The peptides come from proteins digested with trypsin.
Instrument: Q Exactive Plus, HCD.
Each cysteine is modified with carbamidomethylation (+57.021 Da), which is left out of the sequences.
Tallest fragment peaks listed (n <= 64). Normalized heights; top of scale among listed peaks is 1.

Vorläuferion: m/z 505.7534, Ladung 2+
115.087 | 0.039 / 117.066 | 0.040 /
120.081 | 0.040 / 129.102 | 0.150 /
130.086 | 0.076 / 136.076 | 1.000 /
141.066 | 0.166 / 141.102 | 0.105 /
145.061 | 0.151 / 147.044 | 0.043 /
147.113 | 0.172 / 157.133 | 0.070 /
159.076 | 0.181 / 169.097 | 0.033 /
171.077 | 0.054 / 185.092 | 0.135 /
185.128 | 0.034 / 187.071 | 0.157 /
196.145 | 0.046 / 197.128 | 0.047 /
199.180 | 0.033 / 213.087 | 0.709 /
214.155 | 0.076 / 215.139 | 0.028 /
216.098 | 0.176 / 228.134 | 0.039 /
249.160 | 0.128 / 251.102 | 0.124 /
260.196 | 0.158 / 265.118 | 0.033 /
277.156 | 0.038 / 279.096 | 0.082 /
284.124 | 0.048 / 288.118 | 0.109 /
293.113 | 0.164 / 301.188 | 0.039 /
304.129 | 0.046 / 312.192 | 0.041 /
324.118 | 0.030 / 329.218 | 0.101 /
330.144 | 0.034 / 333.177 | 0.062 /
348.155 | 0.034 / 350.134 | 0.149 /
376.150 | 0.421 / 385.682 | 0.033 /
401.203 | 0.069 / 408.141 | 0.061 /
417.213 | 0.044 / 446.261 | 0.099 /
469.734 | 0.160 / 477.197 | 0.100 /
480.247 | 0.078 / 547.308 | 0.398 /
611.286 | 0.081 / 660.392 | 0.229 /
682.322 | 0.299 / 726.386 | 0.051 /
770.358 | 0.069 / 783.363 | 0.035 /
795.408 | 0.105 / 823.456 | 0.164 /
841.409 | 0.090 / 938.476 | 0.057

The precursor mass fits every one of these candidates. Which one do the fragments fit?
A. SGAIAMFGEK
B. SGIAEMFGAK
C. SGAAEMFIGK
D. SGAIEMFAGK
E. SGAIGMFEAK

A
Matched b and y ion counts: 8 for A, 3 for B, 4 for C, 5 for D and 5 for E.

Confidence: 99%
Peak annotations: 117.066 [a2]; 120.081 [imm(F)]; 129.102 [y1-H2O]; 130.086 [y1-NH3]; 145.061 [b2]; 147.113 [y1]; 216.098 [b3]; 333.177 [y3]; 480.247 [y4]; 611.286 [y5]; 682.322 [y6]; 795.408 [y7]
Likely also present: ADYLTGELK/2 at m/z 505.26, with 187.071 [b2]; 260.196 [y2]; 350.134 [b3]; 446.261 [y4]; 547.308 [y5]; 660.392 [y6]; 823.456 [y7]